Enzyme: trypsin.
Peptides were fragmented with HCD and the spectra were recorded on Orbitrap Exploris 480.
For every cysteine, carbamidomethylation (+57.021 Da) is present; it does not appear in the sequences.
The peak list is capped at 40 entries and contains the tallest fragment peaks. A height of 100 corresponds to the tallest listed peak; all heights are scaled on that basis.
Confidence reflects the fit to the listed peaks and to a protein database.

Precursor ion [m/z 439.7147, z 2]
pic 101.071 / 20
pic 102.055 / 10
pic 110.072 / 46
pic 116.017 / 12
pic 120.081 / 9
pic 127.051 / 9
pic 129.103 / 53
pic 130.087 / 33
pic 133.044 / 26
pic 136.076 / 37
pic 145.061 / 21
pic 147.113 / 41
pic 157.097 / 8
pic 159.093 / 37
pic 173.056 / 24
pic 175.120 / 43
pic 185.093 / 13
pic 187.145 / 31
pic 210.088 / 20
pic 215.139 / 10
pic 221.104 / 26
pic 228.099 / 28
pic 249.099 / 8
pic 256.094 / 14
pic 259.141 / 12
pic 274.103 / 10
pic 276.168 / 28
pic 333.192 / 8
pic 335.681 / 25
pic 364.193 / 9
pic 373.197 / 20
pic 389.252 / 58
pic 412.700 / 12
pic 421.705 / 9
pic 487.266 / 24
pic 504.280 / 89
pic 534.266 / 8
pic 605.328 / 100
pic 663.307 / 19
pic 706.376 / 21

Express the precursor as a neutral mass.
Mass (neutral) 877.415 Da, computed as (m/z − 1.00728) × 2.

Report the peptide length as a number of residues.
It contains 8 residues.

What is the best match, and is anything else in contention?
DGTTDITR, 0.99

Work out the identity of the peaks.
145.061 [a2], 173.056 [b2], 175.120 [y1], 187.145 [int. IT-CO], 215.139 [int. IT], 256.094 [b3-H2O], 259.141 [y2-NH3], 274.103 [b3], 276.168 [y2], 373.197 [y7-H2O^2], 389.252 [y3], 504.280 [y4], 605.328 [y5], 706.376 [y6]

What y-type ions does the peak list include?
y1, y2, y3, y4, y5 and y6.

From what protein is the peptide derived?
Uncharacterized protein (A0A8R2AMX8), residues 466 to 473 (shared; other genes: 4).